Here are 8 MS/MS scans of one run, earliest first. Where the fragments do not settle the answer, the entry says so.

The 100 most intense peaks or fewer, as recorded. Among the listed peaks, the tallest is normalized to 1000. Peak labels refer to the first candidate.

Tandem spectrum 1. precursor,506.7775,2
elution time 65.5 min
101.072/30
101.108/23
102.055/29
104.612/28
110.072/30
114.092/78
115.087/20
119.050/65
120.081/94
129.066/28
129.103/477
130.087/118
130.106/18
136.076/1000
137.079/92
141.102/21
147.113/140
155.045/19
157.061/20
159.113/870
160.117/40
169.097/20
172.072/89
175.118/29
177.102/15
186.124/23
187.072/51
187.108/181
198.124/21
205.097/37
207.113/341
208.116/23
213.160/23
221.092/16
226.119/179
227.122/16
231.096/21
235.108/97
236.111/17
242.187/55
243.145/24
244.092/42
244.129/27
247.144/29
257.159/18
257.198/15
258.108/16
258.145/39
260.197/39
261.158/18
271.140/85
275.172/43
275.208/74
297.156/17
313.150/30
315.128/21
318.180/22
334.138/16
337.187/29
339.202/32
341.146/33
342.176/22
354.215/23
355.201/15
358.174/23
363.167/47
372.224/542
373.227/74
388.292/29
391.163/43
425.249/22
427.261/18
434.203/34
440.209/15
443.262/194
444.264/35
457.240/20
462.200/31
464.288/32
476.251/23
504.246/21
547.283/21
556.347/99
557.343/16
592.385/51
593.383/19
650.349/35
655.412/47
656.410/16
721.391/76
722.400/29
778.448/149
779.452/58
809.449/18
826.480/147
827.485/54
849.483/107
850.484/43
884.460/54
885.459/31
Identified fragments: none
Leading candidate: none found
A peptide near this m/z would explain some peaks: SVGNVIAPQK [z=2] - y1 147.113, b2 187.108, b3 244.129, y2 275.172, b4 358.174, y3 372.224, y4 443.262, b5 457.240, y5 556.347, y6 655.412, y8 826.480

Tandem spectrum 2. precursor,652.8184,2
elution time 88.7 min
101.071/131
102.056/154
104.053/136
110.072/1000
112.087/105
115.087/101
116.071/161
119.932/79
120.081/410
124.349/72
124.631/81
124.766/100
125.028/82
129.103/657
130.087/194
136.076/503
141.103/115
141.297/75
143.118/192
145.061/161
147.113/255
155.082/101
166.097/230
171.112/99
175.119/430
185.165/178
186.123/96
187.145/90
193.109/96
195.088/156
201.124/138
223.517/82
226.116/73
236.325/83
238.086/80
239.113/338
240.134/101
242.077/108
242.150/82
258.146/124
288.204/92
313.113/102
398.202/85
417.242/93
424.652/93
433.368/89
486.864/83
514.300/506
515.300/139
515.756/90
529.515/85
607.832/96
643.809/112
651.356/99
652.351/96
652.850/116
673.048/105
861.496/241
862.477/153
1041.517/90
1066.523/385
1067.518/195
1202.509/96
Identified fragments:
101.071: imm Q
104.053: imm M
110.072: imm H
112.087: imm R-NH3
136.076: imm Y
175.119: y1
239.113: b2
288.204: y2
643.809: prec-H2O++
1066.523: y8
1067.518: y8 M+1
Leading candidate: HTPMMQQYLR
Confidence in the match: 90%

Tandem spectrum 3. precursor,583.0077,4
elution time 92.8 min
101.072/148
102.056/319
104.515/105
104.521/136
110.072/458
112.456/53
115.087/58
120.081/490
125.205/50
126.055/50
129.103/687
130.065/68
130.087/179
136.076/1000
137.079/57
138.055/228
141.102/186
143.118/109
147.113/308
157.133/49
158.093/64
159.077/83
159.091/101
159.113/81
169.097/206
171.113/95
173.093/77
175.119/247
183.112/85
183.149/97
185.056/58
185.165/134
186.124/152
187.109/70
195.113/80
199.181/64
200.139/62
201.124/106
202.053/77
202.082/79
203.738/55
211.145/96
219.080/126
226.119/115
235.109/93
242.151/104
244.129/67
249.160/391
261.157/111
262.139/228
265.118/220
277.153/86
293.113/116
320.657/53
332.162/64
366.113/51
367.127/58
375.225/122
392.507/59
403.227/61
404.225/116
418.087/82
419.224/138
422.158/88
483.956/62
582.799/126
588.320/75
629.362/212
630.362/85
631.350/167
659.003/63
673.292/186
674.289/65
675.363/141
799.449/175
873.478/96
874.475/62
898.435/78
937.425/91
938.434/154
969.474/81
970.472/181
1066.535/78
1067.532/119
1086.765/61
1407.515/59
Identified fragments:
102.056: imm E
110.072: imm H
120.081: imm F
129.103: y1-H2O
130.087: y1-NH3
136.076: imm Y
137.079: imm Y M+1
147.113: y1
244.129: y2-H2O
262.139: y2
375.225: y3
673.292: b6
674.289: b6 M+1
675.363: y6
Leading candidate: TREGNDFYHEM[Oxidation]EESNVLDK
Confidence in the match: 90%

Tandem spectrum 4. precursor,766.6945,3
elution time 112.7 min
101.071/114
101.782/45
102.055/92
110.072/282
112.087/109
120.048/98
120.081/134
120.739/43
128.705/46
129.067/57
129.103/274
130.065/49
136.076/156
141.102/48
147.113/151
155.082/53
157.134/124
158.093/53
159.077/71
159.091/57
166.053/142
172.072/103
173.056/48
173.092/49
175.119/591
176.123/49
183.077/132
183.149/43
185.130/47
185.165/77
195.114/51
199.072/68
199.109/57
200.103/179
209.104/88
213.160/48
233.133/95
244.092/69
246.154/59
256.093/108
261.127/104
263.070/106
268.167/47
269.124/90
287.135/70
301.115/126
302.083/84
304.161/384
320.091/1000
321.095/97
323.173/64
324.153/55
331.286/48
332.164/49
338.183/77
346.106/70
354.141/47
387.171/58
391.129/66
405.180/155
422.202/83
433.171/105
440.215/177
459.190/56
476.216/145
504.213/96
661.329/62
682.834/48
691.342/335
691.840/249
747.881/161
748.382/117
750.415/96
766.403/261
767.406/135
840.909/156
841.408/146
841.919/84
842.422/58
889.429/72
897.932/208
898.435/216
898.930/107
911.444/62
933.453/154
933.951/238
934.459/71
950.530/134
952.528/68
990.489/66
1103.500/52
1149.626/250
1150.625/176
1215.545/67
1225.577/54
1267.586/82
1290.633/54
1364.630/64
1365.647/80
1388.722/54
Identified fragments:
102.055: imm E
112.087: imm R-NH3
158.093: y1-NH3
173.056: b2
175.119: y1
176.123: y1 M+1
256.093: b3-CH4SO
287.135: y2-NH3
301.115: int. NGE
302.083: b3-H2O
304.161: y2
320.091: b3
321.095: b3 M+1
324.153: int. PPE
332.164: int. M[Oxidation]LA
405.180: a4
433.171: b4
440.215: b5-CH4SO
476.216: a5
504.213: b5
682.834: y12-NH3++
691.342: y12++
691.840: y12++ M+1
747.881: y13++
748.382: y13++ M+1
840.909: y15++
841.408: y15++ M+1
889.429: y16-NH3++
897.932: y16++
898.435: y16++ M+1
898.930: y16++ M+2
933.453: b18++
933.951: b18++ M+1
934.459: b18++ M+2
1267.586: y11-NH3
1364.630: b14-H2O
Leading candidate: GDM[Oxidation]LANGELPPEAATPREEER
Confidence in the match: 99%

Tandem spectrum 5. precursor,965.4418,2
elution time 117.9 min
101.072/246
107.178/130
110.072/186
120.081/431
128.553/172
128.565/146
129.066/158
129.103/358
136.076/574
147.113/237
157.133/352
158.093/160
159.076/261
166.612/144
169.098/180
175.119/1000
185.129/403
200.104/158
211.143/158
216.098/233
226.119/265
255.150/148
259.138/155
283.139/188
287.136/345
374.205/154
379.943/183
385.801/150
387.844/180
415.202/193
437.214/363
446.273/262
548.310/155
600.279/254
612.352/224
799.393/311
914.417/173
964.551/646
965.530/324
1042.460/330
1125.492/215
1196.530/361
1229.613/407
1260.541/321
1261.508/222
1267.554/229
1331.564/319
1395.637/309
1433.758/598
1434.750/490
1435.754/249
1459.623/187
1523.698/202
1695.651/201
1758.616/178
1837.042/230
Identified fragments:
101.072: imm Q
120.081: imm F
136.076: imm Y
157.133: a2
158.093: y1-NH3
175.119: y1
185.129: b2
200.104: int. AGA
216.098: int. SAG
287.136: int. ASAG
437.214: y3
600.279: y4
1042.460: y8
1125.492: y9-CH4SO
1196.530: y10-CH4SO
1260.541: y10
1331.564: y11
1395.637: y12-CH4SO
1459.623: y12
1523.698: y14-CH4SO
Leading candidate: LASAGAQAAM[Oxidation]QDQAYFDR
Confidence in the match: 99%

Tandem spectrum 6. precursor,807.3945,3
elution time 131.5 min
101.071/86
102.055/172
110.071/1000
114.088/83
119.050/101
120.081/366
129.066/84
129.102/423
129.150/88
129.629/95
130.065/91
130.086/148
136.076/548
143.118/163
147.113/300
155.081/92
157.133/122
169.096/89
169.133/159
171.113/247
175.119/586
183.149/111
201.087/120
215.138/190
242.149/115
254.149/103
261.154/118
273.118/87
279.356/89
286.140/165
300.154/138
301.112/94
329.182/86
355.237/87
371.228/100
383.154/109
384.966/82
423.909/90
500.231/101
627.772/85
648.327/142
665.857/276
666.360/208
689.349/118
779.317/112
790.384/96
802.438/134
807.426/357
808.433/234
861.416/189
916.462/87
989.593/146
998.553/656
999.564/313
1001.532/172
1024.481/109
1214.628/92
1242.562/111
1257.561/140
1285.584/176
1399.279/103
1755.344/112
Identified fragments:
102.055: imm E
110.071: imm H
136.076: imm Y
175.119: y1
242.149: int. GAI
273.118: int. SGGA
689.349: y7
790.384: b8
802.438: y8
861.416: b9
998.553: y10
999.564: y10 M+1
1024.481: b10
1257.561: a12
1285.584: b12
Leading candidate: DRGAGAVYAYC[Carbamidomethyl]THPVLSGGAIER
Confidence in the match: 90%

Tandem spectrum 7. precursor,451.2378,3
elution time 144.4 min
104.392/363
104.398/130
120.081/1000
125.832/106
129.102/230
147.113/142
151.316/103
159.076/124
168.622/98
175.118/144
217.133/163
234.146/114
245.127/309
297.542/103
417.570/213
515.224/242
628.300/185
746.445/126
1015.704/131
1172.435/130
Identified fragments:
120.081: imm F
129.102: y1-H2O
147.113: y1
217.133: int. FP-CO
234.146: y2
245.127: int. FP
515.224: b4
628.300: b5
Leading candidate: NRDELFPFVSK
Confidence in the match: 90%

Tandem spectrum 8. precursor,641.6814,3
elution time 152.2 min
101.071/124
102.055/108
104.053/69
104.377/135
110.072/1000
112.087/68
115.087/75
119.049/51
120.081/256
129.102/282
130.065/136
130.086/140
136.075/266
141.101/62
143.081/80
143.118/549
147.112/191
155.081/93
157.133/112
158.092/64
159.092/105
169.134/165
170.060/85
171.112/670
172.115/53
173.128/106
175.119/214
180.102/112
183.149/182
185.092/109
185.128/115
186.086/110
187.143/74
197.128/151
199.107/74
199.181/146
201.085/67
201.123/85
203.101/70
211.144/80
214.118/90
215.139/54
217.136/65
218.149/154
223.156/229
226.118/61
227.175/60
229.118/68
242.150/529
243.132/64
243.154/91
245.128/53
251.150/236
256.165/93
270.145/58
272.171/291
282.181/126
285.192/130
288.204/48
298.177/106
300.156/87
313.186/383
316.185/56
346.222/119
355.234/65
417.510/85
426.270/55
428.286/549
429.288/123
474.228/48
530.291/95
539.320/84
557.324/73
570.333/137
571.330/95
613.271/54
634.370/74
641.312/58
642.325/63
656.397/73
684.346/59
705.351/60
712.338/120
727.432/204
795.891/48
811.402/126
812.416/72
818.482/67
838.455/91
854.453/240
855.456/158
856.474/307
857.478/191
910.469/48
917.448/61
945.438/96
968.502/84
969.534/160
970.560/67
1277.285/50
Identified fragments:
101.071: imm Q
102.055: imm E
110.072: imm H
112.087: imm R-NH3
158.092: y1-NH3
159.092: imm W
175.119: y1
223.156: a2
251.150: b2
256.165: int. AAI
272.171: y2
300.156: int. VAE
346.222: b3-H2O
355.234: int. LLQ
634.370: b6
818.482: b8
854.453: y7
855.456: y7 M+1
968.502: y8
Leading candidate: HLLQAAIAHNPWVAEPR
Confidence in the match: 90%
Likely co-fragmented peptide: AVAAIEAVEPLAK [z=2] - y1 147.112, b2 171.112, y2 218.149, b3 242.150, b4 313.186, b5 426.270, y4 428.286, y6 656.397, y7 727.432, y8 856.474

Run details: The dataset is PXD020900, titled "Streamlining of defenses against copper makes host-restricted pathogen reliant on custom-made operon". Derived from Bordetella bronchiseptica. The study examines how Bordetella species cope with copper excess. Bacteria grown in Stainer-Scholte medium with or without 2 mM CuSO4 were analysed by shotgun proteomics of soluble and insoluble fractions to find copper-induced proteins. Proteolysis was carried out with trypsin. The mass spectrometer was Q Exactive.